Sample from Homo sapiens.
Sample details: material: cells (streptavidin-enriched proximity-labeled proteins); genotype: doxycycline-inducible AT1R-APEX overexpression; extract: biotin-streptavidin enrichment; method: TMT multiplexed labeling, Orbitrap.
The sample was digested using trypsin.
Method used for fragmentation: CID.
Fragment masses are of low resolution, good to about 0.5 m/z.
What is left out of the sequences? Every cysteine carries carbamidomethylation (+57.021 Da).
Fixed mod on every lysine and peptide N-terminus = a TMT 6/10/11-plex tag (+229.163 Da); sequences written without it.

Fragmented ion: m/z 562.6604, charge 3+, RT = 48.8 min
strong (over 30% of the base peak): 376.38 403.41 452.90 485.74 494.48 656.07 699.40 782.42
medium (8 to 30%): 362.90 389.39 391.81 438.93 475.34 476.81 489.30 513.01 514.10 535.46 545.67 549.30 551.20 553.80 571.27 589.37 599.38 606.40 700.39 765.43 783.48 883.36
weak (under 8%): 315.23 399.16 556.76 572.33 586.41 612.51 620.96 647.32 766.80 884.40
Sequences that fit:
  GIWIPDGENVK - 0.99
Modifications: only the fixed ones | Chemical formula: C72[13C]8H126N16[15N]2O21 | Monoisotopic mass: 1684.9554 Da | Backbone bonds with an ion: 5 of 10 | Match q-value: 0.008 | Source protein: Receptor tyrosine-protein kinase erbB-2 (ERBB2, P04626) | Protein's organism: Homo sapiens
Assignments: 376.38: y1; 475.34: y2; 589.37: y3; 494.48: y7++; 551.20: y8++; 586.41: b3; 699.40: b4; 549.30: b8++; 606.40: b9++; 656.07: b10++; 556.76: precursor-H2O+++